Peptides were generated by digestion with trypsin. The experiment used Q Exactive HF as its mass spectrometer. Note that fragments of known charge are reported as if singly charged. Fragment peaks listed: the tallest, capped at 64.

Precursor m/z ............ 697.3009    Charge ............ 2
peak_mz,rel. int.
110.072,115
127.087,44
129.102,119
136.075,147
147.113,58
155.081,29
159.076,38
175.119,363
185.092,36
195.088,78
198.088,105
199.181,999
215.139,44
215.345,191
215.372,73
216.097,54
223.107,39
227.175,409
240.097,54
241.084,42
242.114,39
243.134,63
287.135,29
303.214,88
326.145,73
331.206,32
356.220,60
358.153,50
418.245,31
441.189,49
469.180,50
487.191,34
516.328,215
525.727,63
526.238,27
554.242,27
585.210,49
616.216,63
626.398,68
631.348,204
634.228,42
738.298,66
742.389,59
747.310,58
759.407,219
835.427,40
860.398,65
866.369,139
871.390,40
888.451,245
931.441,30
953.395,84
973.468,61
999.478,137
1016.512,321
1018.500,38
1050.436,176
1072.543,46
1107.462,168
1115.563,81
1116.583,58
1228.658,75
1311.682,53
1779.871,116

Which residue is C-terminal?
It is arginine (R).

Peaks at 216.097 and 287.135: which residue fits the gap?
A residue mass of 71.037, that of alanine (A), matches the observed gap of 71.038.

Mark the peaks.
175.119 y1 +R; 331.206 y3 +GV; 418.245 y4 +S; 738.298 y6 +C(cam)C(cam); 866.369 y8 +GA; 953.395 y9 +S; 1050.436 y10 +P; 525.727 y10^2; 1107.462 y11 +G; 554.242 y11^2; 159.076 b2 +GT; 216.097 b3 +G; 287.135 b4 +A; 198.088 b3-18; 326.145 b5-18; 242.114 internal GPS

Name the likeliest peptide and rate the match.
GTGAGPSGAC(cam)C(cam)SGVR
Chance of being right: 99%
Lower-ranked matches: none found

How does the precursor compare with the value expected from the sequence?
We calculate m/z 697.3010, so the error is -0.1 ppm.